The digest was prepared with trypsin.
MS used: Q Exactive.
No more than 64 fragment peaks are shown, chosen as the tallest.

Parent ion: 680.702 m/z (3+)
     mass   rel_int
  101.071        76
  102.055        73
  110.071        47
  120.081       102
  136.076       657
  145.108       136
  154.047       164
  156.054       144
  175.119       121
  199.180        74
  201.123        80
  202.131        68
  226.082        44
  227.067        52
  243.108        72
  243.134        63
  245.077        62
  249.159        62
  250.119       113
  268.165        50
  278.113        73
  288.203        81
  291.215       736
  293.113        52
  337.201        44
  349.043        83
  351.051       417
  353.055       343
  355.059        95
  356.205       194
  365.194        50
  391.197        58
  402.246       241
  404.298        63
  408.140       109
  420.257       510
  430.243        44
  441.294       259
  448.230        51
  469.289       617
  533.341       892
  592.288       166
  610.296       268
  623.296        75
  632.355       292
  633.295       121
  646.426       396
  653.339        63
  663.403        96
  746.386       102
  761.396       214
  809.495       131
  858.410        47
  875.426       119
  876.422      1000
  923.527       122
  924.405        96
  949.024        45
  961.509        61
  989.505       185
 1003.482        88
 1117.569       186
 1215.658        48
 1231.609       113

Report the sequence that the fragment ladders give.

Precursor: m/z 680.702; charge: 3+; neutral mass: 2039.084 Da.

y ladder, starting at 19.018 for water plus a proton, read from the C-terminus:
y1 291.215: +272.197 = K(+144.10)
y2 420.257: +129.042 = E
y3 533.341: +113.084 = L/I
y4 646.426: +113.085 = L/I
y5 809.495: +163.069 = Y
y6 923.527: +114.032 = N
Between the last y ion and the whole peptide (MH+): 1116.56 = residues not identified by this step

b-ion series, N-terminus onward, starting at 1.007 (a proton):
b1 202.131: +201.124 = G with the terminal +144.10
b3 356.205: +154.074 = possibly G + P (order not shown)
b4 469.289: +113.084 = L/I
b5 632.355: +163.066 = Y
b6 761.396: +129.041 = E
b7 876.422: +115.026 = D
b8 989.505: +113.083 = L/I
b9 1117.569: +128.064 = Q
b10 1231.609: +114.040 = N

Combined: (itraq4)-G[154.074]LYEDLQNYLLEK(itraq4). These steps give only the mass of each gap. Any L could be I.

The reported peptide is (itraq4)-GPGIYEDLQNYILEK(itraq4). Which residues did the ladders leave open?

154.074 = PG (calculated 154.074)
The whole peptide comes to 2039.082 Da, against 2039.084 measured.

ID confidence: confident
Labelled peaks: 101.07 (imm(Q)), 102.06 (imm(E)), 136.08 (imm(Y)), 145.11 (whole tag), 202.13 (b1+), 227.07 (int ED-H2O), 243.11 (int QN), 243.13 (int LE), 245.08 (int ED), 250.12 (int NY-CO), 268.17 (int PGI), 278.11 (int NY), 291.22 (y1+), 293.11 (int YE), 356.21 (b3+), 391.20 (int NYI), 402.25 (y2-H2O+), 408.14 (int YED), 420.26 (y2+), 441.29 (a4+), 469.29 (b4+), 533.34 (y3+), 632.36 (b5+), 646.43 (y4+), 761.40 (b6+), 809.50 (y5+), 858.41 (b7-H2O+), 876.42 (b7+), 923.53 (y6+), 961.51 (a8+), 989.51 (b8+), 1117.57 (b9+), 1231.61 (b10+)